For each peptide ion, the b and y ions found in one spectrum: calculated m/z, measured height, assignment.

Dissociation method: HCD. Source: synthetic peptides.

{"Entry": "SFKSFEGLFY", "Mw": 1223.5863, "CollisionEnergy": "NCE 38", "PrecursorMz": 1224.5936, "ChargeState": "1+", "peak_list": [[182.0812,6,"y1"],[235.1077,100,"b2"],[329.1496,26,"y2"],[363.2027,37,"b3"],[450.2347,89,"b4"],[597.3031,19,"b5"],[726.3457,13,"b6"],[783.3672,8,"b7"],[896.4512,7,"b8"]]}

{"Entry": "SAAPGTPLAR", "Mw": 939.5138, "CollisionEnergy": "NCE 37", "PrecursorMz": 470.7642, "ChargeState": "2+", "peak_list": [[159.0764,49,"b2"],[175.1190,100,"y1"],[230.1135,7,"b3"],[246.1561,3,"y2"],[356.2110,15,"y7++"],[456.2929,43,"y4"],[557.3406,8,"y5"],[711.4148,60,"y7"],[782.4519,5,"y8"]]}

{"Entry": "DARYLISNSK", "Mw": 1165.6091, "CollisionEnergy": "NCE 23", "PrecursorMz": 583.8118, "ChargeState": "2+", "peak_list": [[147.1128,9,"y1"],[187.0713,1,"b2"],[234.1448,10,"y2"],[343.1725,2,"b3"],[348.1878,4,"y3"],[366.7056,1,"b6++"],[435.2198,14,"y4"],[490.7798,2,"y8++"],[506.2358,1,"b4"],[510.7591,3,"b9++"],[526.2984,100,"y9++"],[548.3038,5,"y5"],[619.3198,5,"b5"],[661.3879,2,"y6"],[732.4039,14,"b6"],[819.4359,5,"b7"],[824.4512,4,"y7"],[933.4789,7,"b8"],[1020.5109,7,"b9"]]}